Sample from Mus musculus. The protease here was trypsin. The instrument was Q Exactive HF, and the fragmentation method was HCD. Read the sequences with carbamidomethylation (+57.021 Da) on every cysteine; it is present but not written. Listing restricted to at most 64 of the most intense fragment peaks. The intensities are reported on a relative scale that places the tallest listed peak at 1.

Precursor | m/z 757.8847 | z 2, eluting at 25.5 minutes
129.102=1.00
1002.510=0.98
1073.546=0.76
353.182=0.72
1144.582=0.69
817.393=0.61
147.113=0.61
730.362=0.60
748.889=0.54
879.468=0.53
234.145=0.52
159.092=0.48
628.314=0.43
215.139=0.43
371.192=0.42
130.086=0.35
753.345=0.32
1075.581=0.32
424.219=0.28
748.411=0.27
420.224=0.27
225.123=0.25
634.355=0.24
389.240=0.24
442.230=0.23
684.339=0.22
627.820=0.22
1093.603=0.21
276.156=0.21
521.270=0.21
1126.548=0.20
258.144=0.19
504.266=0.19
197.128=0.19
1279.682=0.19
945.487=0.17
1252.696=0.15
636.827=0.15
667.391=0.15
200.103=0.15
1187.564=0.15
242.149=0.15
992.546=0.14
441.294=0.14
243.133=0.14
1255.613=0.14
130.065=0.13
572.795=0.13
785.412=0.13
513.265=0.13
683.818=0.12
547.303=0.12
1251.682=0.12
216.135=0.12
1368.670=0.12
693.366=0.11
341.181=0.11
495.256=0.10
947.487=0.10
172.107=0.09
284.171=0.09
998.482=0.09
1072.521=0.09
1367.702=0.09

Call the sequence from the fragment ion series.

For precursor m/z 757.8847 and charge 2+: neutral mass 1513.755 Da.

The y ladder begins at 19.018 (water plus a proton) and is read from the C-terminus:
y1 147.113: +128.095 = K
y2 276.156: +129.043 = E
y3 389.240: +113.084 = L/I
y4 504.266: +115.026 = D
y6 730.362: +226.096 = possibly E + P
y7 817.393: +87.031 = S
y8 945.487: +128.094 = K
y9 1002.510: +57.023 = G
y10 1073.546: +71.036 = A
y11 1144.582: +71.036 = A
From: last y ion; to: whole peptide (MH+); difference: 370.18 = a stretch that the mass alone does not identify

Here is the b series, read from the N-terminus and starting from a proton (1.007):
b2 243.133: +242.126 = possibly E + L/I, or K + N
b3 371.192: +128.059 = Q
b4 442.230: +71.038 = A
b5 513.265: +71.035 = A
b? 785.412: +272.147 = a stretch that the mass alone does not identify
b? 1368.670: +583.258 = a stretch that the mass alone does not identify
From the last b ion up to MH+ less water: 128.08 = K

Putting the steps together: {242.126}QAAGKS{226.096}DLEK. This is not a full sequence. Leu and Ile weigh the same, so both are written L.

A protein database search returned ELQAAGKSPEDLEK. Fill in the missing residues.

EL weighs 242.127, for the gap of 242.126.
PE weighs 226.095, for the gap of 226.096.
Peptide mass: 1513.762 Da (calculated).

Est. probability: 99%
Marked peaks:
129.102: y1-H2O
130.086: y1-NH3
147.113: y1
172.107: QA-CO internal
200.103: QA internal
215.139: a2
216.135: KS internal
225.123: b2-H2O
242.149: LQ internal
243.133: b2
258.144: y2-H2O
276.156: y2
341.181: b7-NH3^2+
353.182: b3-H2O
371.192: b3
389.240: y3
424.219: b4-H2O
442.230: b4
495.256: b5-H2O
504.266: y4
513.265: b5
572.795: y11^2+
627.820: y12-H2O^2+
628.314: y12-NH3^2+
636.827: y12^2+
693.366: y13^2+
730.362: y6
748.889: prec-H2O^2+
785.412: b8
817.393: y7
945.487: y8
1002.510: y9
1073.546: y10
1144.582: y11
1255.613: y12-NH3
1368.670: b13
Likely interfering peptide: VKGRPEPDITWSK, charge 2, m/z 756.91; its peaks: y2 234.145, y3 420.224, b4 441.294, y4 521.270, y5 634.355, b6 667.391, b8 879.468, b9 992.546, b10 1093.603, b11 1279.682